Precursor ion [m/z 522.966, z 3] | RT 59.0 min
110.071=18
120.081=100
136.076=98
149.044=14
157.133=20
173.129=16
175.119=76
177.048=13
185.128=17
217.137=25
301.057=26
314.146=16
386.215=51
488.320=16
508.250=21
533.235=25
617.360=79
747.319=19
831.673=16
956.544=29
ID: ALIAGGGAPEIELSLR
Est. probability: 0.90
Formula: C69H119N19O22
Theoretical neutral mass: 1565.8777 Da
Share of listed intensity explained: 34%
Backbone bonds with an ion: 5 of 15
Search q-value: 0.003
Neutral mass: 1565.876 Da
Order not fixed by the main ion series: A1-L2, I3-A8, P9-I11, L13-L15
Interpreted peaks: 175.119 y_1, 488.320 y_4, 617.360 y_5, 956.544 y_8, 185.128 b_2, 157.133 a_2

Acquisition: Sample origin: Xenopus laevis. The enzyme used for digestion was trypsin. Measurements were performed with Q Exactive Plus as the instrument.